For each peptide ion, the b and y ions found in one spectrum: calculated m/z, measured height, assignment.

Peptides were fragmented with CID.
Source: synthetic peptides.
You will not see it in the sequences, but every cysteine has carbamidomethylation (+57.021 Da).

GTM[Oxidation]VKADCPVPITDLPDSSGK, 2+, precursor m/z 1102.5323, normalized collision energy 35
m/z: 378.198 | I: 128 = y4; m/z: 405.180 | I: 44 = b4; m/z: 493.225 | I: 28 = y5; m/z: 533.275 | I: 30 = b5; m/z: 538.249 | I: 2 = b10++; m/z: 565.290 | I: 6 = y11++
m/z: 590.278 | I: 356 = y6; m/z: 604.312 | I: 44 = b6; m/z: 643.318 | I: 10 = b12++; m/z: 663.351 | I: 9 = y13++; m/z: 693.841 | I: 3 = b13++; m/z: 703.362 | I: 521 = y7
m/z: 719.339 | I: 225 = b7; m/z: 743.366 | I: 12 = y14++; m/z: 751.355 | I: 13 = b14++; m/z: 800.880 | I: 38 = y15++; m/z: 818.389 | I: 83 = y8; m/z: 836.398 | I: 15 = y16++
m/z: 856.423 | I: 9 = b16++; m/z: 879.370 | I: 96 = b8; m/z: 900.446 | I: 87 = y17++; m/z: 919.437 | I: 284 = y9; m/z: 949.980 | I: 50 = y18++; m/z: 957.453 | I: 29 = b18++
m/z: 976.423 | I: 23 = b9; m/z: 1000.969 | I: 31 = b19++; m/z: 1023.498 | I: 59 = y19++; m/z: 1029.479 | I: 38 = b20++; m/z: 1032.521 | I: 29 = y10; m/z: 1074.022 | I: 48 = y20++
m/z: 1075.491 | I: 583 = b10; m/z: 1129.573 | I: 999 = y11; m/z: 1172.544 | I: 9 = b11; m/z: 1228.642 | I: 30 = y12; m/z: 1285.628 | I: 148 = b12; m/z: 1325.695 | I: 345 = y13
m/z: 1386.676 | I: 60 = b13; m/z: 1485.725 | I: 430 = y14; m/z: 1501.703 | I: 356 = b14; m/z: 1600.752 | I: 194 = y15; m/z: 1614.787 | I: 198 = b15; m/z: 1671.789 | I: 242 = y16
m/z: 1711.839 | I: 3 = b16; m/z: 1799.884 | I: 26 = y17; m/z: 1826.866 | I: 109 = b17; m/z: 1913.898 | I: 9 = b18

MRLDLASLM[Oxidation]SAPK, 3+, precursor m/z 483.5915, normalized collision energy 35
m/z: 147.113 | I: 29 = y1; m/z: 158.105 | I: 4 = y3++; m/z: 201.120 | I: 34 = b3++; m/z: 244.166 | I: 546 = y2; m/z: 258.634 | I: 16 = b4++; m/z: 275.139 | I: 32 = y5++
m/z: 288.149 | I: 18 = b2; m/z: 315.176 | I: 159 = b5++; m/z: 315.203 | I: 159 = y3; m/z: 331.681 | I: 147 = y6++; m/z: 350.694 | I: 416 = b6++; m/z: 375.197 | I: 660 = y7++
m/z: 394.210 | I: 197 = b7++; m/z: 401.233 | I: 21 = b3; m/z: 402.235 | I: 462 = y4; m/z: 410.715 | I: 146 = y8++; m/z: 450.752 | I: 256 = b8++; m/z: 467.257 | I: 40 = y9++
m/z: 516.260 | I: 196 = b4; m/z: 524.270 | I: 236 = b9++; m/z: 524.771 | I: 128 = y10++; m/z: 549.270 | I: 721 = y5; m/z: 567.786 | I: 240 = b10++; m/z: 581.313 | I: 30 = y11++
m/z: 603.305 | I: 999 = b11++; m/z: 629.344 | I: 230 = b5; m/z: 651.831 | I: 169 = b12++; m/z: 659.363 | I: 13 = y12++; m/z: 662.354 | I: 198 = y6; m/z: 700.381 | I: 421 = b6
m/z: 749.386 | I: 554 = y7; m/z: 787.413 | I: 111 = b7; m/z: 820.423 | I: 31 = y8; m/z: 900.497 | I: 17 = b8; m/z: 933.507 | I: 1 = y9; m/z: 1205.602 | I: 1 = b11

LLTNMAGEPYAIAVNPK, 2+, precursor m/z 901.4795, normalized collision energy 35
m/z: 328.223 | I: 8 = b3; m/z: 358.208 | I: 94 = y3; m/z: 438.253 | I: 5 = y8++; m/z: 442.266 | I: 28 = b4; m/z: 457.277 | I: 26 = y4; m/z: 528.314 | I: 231 = y5
m/z: 551.301 | I: 11 = y10++; m/z: 573.307 | I: 69 = b5; m/z: 615.330 | I: 20 = y12++; m/z: 641.398 | I: 78 = y6; m/z: 644.344 | I: 100 = b6; m/z: 680.850 | I: 33 = y13++
m/z: 701.365 | I: 52 = b7; m/z: 712.435 | I: 50 = y7; m/z: 737.872 | I: 27 = y14++; m/z: 788.395 | I: 87 = y15++; m/z: 830.408 | I: 234 = b8; m/z: 844.937 | I: 28 = y16++
m/z: 875.499 | I: 27 = y8; m/z: 927.460 | I: 11 = b9; m/z: 972.551 | I: 999 = y9; m/z: 1090.524 | I: 24 = b10; m/z: 1101.594 | I: 138 = y10; m/z: 1158.615 | I: 578 = y11
m/z: 1161.561 | I: 59 = b11; m/z: 1229.652 | I: 375 = y12; m/z: 1274.645 | I: 166 = b12; m/z: 1345.682 | I: 42 = b13; m/z: 1360.693 | I: 53 = y13; m/z: 1444.750 | I: 100 = b14
m/z: 1474.736 | I: 31 = y14; m/z: 1558.793 | I: 46 = b15; m/z: 1575.784 | I: 12 = y15; m/z: 1655.846 | I: 25 = b16

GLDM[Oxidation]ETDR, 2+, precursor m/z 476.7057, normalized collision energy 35
m/z: 171.113 | I: 128 = b2; m/z: 175.119 | I: 31 = y1; m/z: 286.140 | I: 28 = b3; m/z: 290.146 | I: 42 = y2; m/z: 334.139 | I: 9 = y5++; m/z: 391.653 | I: 999 = y6++
m/z: 433.175 | I: 106 = b4; m/z: 448.195 | I: 76 = y7++; m/z: 520.236 | I: 289 = y4; m/z: 562.218 | I: 27 = b5; m/z: 663.265 | I: 16 = b6; m/z: 667.272 | I: 67 = y5
m/z: 778.292 | I: 23 = b7; m/z: 782.299 | I: 944 = y6; m/z: 895.383 | I: 1 = y7

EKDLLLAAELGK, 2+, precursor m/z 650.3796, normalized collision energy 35
m/z: 204.134 | I: 45 = y2; m/z: 258.145 | I: 53 = b2; m/z: 317.218 | I: 119 = y3; m/z: 351.213 | I: 1 = y7++; m/z: 373.172 | I: 88 = b3; m/z: 392.234 | I: 1 = b7++
m/z: 446.261 | I: 135 = y4; m/z: 486.256 | I: 70 = b4; m/z: 492.274 | I: 1 = b9++; m/z: 517.298 | I: 400 = y5; m/z: 521.811 | I: 2 = y10++; m/z: 585.858 | I: 203 = y11++
m/z: 588.335 | I: 782 = y6; m/z: 599.340 | I: 164 = b5; m/z: 701.419 | I: 999 = y7; m/z: 712.424 | I: 139 = b6; m/z: 783.461 | I: 121 = b7; m/z: 814.503 | I: 568 = y8
m/z: 854.498 | I: 72 = b8; m/z: 927.587 | I: 250 = y9; m/z: 983.541 | I: 86 = b9; m/z: 1042.614 | I: 626 = y10; m/z: 1096.625 | I: 76 = b10; m/z: 1153.646 | I: 40 = b11
m/z: 1170.709 | I: 1 = y11